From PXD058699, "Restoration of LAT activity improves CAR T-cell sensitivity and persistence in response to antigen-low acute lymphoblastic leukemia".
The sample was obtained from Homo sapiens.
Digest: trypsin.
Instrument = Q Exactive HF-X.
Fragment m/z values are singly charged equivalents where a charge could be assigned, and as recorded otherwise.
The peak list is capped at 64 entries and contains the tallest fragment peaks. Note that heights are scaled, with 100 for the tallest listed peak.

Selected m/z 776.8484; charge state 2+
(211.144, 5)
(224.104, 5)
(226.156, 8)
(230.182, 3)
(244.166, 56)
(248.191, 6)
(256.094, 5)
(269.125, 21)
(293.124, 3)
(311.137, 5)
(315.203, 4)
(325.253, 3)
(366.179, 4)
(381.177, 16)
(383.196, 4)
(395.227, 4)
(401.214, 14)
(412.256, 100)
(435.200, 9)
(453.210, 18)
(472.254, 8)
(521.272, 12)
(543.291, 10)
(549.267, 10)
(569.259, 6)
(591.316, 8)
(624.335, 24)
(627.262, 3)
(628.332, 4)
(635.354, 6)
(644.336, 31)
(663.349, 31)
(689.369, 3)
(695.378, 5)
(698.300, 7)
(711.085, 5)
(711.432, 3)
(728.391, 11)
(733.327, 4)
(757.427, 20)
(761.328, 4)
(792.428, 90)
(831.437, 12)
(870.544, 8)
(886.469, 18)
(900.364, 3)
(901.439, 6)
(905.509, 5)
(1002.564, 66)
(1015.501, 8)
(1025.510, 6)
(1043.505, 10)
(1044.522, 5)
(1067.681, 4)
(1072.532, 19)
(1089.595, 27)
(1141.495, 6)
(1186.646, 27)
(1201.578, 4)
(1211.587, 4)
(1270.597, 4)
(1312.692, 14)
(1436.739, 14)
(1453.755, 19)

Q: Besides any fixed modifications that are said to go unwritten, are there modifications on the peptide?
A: Yep: phosphorylation on S3.

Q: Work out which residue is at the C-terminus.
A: Arginine, i.e. R.

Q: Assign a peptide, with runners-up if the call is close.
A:
* ALS(+79.97)EGEEITAAPER	very high

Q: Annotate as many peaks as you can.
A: 383.196 -> b4-H3PO4, 401.214 -> y3, 472.254 -> y4, 543.291 -> y5, 569.259 -> b6-H3PO4, 644.336 -> y6, 698.300 -> b7-H3PO4, 757.427 -> y7, 886.469 -> y8, 1015.501 -> y9, 1072.532 -> y10, 1201.578 -> y11, 1270.597 -> y12-H3PO4

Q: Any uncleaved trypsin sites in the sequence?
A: No.